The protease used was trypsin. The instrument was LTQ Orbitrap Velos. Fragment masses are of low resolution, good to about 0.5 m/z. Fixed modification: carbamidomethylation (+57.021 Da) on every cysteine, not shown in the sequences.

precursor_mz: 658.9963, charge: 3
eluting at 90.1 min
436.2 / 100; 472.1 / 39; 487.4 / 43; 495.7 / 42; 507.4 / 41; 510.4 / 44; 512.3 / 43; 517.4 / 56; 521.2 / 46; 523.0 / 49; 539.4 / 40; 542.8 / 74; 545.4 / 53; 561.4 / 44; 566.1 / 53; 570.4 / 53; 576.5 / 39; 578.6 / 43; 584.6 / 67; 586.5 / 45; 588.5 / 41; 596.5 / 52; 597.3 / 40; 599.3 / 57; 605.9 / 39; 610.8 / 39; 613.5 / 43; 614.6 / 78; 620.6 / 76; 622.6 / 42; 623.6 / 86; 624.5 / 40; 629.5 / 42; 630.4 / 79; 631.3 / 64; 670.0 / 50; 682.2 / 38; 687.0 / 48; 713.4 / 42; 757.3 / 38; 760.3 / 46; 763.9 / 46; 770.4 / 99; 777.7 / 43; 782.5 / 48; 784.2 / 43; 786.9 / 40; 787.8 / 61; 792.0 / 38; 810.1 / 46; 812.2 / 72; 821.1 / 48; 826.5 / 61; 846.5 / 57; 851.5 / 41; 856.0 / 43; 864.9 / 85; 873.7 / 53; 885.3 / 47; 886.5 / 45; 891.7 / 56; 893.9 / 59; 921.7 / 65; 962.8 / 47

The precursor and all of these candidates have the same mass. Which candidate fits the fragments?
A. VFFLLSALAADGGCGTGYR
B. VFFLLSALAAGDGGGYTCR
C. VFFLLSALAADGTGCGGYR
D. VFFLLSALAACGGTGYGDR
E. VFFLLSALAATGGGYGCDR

Choice B (VFFLLSALAAGDGGGYTCR).

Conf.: firm
Peak identities:
mz,ion
436.2,y_3
599.3,y_4
713.4,y_6
770.4,y_7
885.3,y_8
542.8,y_11^2
864.9,y_17^2
891.7,b_8
517.4,b_10^2
821.1,b_17^2
507.4,b_4 or y_10^2